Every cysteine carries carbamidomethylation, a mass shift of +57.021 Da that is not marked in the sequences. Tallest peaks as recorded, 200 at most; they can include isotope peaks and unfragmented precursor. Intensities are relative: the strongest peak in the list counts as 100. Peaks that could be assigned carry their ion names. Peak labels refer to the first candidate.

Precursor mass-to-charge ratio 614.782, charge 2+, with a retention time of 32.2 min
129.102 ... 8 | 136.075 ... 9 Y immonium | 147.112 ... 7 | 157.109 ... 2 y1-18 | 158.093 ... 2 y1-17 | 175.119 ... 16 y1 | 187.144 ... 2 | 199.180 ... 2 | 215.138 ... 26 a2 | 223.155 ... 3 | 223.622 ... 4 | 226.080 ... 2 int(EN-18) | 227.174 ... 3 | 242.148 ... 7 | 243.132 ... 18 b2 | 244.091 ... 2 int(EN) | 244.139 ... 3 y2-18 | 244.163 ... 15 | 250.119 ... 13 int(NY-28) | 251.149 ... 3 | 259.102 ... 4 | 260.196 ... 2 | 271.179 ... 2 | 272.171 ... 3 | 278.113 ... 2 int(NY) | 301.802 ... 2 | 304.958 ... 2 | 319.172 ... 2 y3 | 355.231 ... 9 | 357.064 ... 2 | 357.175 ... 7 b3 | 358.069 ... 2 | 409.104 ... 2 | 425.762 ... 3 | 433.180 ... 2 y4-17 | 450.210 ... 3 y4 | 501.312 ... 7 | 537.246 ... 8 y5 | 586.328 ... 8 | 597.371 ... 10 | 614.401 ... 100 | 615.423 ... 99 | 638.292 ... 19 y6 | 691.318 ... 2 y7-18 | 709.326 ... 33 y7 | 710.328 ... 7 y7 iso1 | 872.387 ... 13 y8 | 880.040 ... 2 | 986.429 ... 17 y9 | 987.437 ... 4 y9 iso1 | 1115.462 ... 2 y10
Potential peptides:
* LENYATSMGSR - 0.99
Modifications: none | Elemental formula: C50H81N15O19S | Share of listed intensity explained: 41% | Bonds covered: 9 of 10 | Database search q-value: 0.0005 | Source protein: T-complex protein 1 subunit alpha (Tcp1, P11983) | Protein's organism: Mus musculus | Precursor neutral mass: 1227.549 Da | Residues whose order the peaks leave open: G9-S10

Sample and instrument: The analysed material came from Mus musculus. The sample: material: male germ cells; fraction: fraction 5. The proteins were cleaved with trypsin. Fragmentation by HCD; spectra measured on Q Exactive HF.